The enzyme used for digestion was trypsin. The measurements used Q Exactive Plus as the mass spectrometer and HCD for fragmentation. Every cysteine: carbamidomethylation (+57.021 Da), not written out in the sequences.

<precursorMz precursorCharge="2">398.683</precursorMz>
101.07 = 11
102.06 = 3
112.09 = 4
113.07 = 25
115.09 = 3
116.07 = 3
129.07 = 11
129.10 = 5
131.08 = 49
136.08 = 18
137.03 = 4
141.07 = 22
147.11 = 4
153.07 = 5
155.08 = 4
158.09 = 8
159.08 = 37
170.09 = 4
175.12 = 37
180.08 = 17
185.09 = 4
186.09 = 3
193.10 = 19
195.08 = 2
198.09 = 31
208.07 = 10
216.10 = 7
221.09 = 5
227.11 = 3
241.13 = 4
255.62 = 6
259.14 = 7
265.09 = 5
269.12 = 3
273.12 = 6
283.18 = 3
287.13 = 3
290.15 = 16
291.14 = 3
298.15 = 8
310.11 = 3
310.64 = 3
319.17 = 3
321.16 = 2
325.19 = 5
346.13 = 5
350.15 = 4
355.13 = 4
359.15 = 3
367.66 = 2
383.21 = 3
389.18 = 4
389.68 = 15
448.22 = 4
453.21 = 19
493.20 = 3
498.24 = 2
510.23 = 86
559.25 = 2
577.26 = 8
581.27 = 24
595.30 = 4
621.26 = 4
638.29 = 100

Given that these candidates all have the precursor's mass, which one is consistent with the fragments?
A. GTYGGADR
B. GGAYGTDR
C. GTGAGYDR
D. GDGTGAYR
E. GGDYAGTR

C

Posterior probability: 0.99
Marked peaks: 638.29 y6, 510.23 y4, 131.08 a2, 175.12 y1, 159.08 b2, 198.09 b3-H2O, 581.27 y5, 141.07 b2-H2O, 453.21 y3, 193.10 GY-CO internal, 136.08 imm Y, 290.15 y2, 389.68 precursor-H2O++, 129.07 GA internal, 101.07 GA-CO internal, 158.09 y1-NH3, 259.14 a4, 216.10 b3, 255.62 y4++, 273.12 y2-NH3, 221.09 GY internal, 621.26 y6-NH3, 112.09 imm R-NH3, 269.12 b4-H2O, 493.20 y4-NH3, 287.13 b4, 186.09 GAG internal, 310.64 y6-H2O++, 291.14 y5++